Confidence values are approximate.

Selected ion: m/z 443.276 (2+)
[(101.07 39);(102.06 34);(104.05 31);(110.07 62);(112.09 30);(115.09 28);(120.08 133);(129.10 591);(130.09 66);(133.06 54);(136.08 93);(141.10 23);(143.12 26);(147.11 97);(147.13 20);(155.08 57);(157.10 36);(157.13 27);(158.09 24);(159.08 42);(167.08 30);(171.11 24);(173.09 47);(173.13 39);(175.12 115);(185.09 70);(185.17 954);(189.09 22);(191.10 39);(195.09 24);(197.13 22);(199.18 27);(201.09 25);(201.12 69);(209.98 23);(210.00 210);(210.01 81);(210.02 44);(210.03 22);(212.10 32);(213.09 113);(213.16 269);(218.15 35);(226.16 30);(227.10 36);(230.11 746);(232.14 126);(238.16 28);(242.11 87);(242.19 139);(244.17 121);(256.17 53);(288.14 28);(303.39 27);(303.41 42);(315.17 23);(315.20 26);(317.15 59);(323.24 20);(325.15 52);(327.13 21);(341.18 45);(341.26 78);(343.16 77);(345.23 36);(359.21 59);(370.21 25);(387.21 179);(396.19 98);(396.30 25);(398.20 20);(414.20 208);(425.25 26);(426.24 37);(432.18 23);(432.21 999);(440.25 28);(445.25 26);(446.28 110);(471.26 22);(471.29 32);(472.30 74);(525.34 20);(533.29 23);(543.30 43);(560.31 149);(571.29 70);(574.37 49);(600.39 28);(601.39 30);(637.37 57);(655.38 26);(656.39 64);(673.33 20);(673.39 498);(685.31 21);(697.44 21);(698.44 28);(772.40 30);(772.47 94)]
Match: LVLKPGSTA
Posterior probability: 0.99
Modifications: none
Formula: C40H72N10O12
Calculated monoisotopic mass: 884.5331 Da
Explained intensity: 40%
Backbone bonds with an ion: 5 of 8
Precursor neutral mass: 884.537 Da
Ion assignments: y5 at 432.21, a2 at 185.17, y7 at 673.39, b2 at 213.16, y5-H2O at 414.20, y6 at 560.31, y8 at 772.47, internal PGS at 242.11, internal VLK at 341.26, internal PGST at 343.16, y4-H2O at 317.15, y2-H2O at 173.09, y2 at 191.10, y7-H2O at 655.38, internal KPGS at 370.21

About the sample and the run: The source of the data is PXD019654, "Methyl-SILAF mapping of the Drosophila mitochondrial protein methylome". The specimen is from Drosophila melanogaster. Peptides were produced with trypsin as the protease. Peptide fragmentation: HCD.